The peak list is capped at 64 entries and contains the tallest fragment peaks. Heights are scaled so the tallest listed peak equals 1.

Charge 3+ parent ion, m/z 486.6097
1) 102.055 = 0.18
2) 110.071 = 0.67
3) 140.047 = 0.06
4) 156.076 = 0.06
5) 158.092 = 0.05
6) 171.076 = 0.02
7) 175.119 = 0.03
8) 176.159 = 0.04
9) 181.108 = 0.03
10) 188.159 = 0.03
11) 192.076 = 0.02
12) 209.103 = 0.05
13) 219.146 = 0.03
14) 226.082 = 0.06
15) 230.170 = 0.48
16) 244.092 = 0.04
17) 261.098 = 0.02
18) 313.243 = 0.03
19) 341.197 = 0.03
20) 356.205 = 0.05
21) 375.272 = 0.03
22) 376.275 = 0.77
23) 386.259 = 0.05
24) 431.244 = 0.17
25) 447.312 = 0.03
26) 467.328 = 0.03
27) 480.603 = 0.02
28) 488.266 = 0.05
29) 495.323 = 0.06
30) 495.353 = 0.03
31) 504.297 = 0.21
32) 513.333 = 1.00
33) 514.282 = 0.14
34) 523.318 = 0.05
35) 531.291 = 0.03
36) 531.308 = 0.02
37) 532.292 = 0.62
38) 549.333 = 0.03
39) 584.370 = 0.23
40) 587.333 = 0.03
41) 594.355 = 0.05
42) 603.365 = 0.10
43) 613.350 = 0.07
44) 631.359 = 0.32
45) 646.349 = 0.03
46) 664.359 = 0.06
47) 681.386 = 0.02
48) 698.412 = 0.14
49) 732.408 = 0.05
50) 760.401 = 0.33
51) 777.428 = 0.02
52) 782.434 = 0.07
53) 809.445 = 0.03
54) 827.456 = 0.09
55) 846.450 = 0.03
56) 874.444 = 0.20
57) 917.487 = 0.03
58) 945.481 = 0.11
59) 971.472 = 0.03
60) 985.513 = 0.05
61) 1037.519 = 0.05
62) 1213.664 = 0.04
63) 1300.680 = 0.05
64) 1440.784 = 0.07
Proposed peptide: (tmt)-SNTVENAHK(tmt)
Match confidence: very high
Mods: a TMT 6/10/11-plex tag on the N-terminus and a TMT 6/10/11-plex tag on K9; Elemental formula: C56[13C]8H106N16[15N]2O20; Theoretical neutral mass: 1456.8040 Da; Intensity explained: 81%; Cleavages seen: 7 of 8; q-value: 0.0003; Protein match: RNA helicase (NEMVEDRAFT_v1g95706, A7RWA7); Taxon: Nematostella vectensis; Measured neutral mass: 1456.807 Da; Order not shown by the fragments: S1-N2
Fragment assignments:
m/z 376.275: y1
m/z 513.333: y2
m/z 584.370: y3
m/z 698.412: y4
m/z 827.456: y5
m/z 431.244: b2
m/z 532.292: b3
m/z 631.359: b4
m/z 760.401: b5
m/z 874.444: b6
m/z 945.481: b7
m/z 495.323: y2-H2O
m/z 681.386: y4-NH3
m/z 341.197: y4-NH3^2
m/z 809.445: y5-H2O
m/z 613.350: b4-H2O
m/z 504.297: a3
m/z 603.365: a4
m/z 732.408: a5
m/z 846.450: a6
m/z 917.487: a7
m/z 480.603: precursor-H2O^3
m/z 181.108: int. AH-CO
m/z 209.103: int. AH
m/z 226.082: int. EN-H2O
m/z 244.092: int. EN
m/z 102.055: imm. E
m/z 110.071: imm. H
m/z 230.170: whole tag

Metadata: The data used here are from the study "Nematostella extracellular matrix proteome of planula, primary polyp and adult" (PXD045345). The biological source of the sample is Nematostella vectensis. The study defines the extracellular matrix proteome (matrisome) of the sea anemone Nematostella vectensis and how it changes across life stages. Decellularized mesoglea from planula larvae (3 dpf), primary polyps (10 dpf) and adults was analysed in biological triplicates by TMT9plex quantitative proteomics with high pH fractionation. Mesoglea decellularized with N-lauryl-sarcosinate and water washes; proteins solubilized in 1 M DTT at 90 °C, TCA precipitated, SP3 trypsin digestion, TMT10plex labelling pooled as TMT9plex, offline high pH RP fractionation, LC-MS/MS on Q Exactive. Recorded for this sample: material: decellularized mesoglea (extracellular matrix). The proteins underwent trypsin digestion. The mass spectrometer was Q Exactive.